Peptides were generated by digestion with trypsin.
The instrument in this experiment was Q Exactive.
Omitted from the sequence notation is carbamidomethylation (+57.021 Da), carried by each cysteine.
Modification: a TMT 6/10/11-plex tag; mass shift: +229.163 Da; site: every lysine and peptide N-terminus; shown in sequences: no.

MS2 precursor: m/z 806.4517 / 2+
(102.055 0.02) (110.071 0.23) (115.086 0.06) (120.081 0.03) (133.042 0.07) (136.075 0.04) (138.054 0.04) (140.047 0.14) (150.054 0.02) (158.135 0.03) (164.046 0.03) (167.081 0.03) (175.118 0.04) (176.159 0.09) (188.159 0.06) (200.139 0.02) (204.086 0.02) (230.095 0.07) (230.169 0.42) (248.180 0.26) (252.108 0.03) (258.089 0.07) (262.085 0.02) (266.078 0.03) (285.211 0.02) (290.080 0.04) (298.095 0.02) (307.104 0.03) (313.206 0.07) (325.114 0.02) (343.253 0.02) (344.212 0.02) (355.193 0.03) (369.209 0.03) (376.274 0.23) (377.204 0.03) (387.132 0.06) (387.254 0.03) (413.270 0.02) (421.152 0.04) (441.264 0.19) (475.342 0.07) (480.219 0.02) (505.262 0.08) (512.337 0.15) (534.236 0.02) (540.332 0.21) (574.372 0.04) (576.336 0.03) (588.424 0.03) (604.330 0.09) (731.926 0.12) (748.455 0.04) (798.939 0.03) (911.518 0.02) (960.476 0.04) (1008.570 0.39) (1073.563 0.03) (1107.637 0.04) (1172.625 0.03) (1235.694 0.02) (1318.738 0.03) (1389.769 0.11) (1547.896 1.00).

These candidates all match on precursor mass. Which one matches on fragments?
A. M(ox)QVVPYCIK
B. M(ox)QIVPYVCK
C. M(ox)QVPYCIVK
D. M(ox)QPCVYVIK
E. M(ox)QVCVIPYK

Option C: M(ox)QVPYCIVK.

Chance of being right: 99%
Fragment annotation: 133.04 -> imm. C(cam), 136.08 -> imm. Y, 230.17 -> intact tag, 376.27 -> y1, 377.20 -> b1, 421.15 -> internal PYC, 441.26 -> b2-CH4SO, 475.34 -> y2, 505.26 -> b2, 534.24 -> internal PYCI, 540.33 -> b3-CH4SO, 576.34 -> a3, 588.42 -> y3, 604.33 -> b3, 748.46 -> y4, 911.52 -> y5, 960.48 -> b6-CH4SO, 1008.57 -> y6, 1073.56 -> b7-CH4SO, 1107.64 -> y7, 1172.63 -> b8-CH4SO, 1235.69 -> y8